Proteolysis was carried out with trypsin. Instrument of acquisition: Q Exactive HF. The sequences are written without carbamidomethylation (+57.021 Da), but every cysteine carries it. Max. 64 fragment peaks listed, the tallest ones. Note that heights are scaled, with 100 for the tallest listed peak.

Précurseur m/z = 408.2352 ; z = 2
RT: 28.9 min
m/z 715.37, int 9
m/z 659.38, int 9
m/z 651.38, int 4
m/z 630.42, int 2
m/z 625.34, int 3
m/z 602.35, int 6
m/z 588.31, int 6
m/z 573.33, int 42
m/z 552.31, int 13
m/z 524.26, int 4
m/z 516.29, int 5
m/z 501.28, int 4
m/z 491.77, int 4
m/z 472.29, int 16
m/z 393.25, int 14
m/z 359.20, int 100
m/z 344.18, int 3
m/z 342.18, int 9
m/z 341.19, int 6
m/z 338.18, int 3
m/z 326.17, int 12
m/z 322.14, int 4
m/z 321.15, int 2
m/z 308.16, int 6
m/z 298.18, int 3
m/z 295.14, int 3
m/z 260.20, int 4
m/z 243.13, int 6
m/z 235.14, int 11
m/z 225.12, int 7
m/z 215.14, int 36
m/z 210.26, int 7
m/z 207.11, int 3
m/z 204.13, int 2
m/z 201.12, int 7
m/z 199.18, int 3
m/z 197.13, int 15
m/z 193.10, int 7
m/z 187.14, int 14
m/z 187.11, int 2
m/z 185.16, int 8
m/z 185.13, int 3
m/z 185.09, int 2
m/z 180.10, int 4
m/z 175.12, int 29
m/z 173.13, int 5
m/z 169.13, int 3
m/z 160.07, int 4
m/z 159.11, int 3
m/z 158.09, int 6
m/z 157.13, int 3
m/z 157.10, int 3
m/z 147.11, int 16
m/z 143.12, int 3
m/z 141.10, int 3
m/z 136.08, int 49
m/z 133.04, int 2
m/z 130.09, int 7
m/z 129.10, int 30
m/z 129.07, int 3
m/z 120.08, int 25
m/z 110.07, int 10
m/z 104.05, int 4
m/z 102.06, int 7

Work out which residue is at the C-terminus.
Arginine, i.e. R.

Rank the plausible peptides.
ELTIPSR (confidence 95%)

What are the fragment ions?
mz,ion
102.06,a1+
157.10,internal-PS-CO
158.09,y1-NH3+
175.12,y1+
185.09,internal-PS
215.14,a2+
225.12,b2-H2O+
243.13,b2+
298.18,internal-IPS
326.17,b3-H2O+
341.19,y3-H2O+
342.18,y3-NH3+
344.18,b3+
359.20,y3+
472.29,y4+
573.33,y5+

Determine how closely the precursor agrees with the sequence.
The error is +1.2 ppm relative to the theoretical m/z of 408.2347.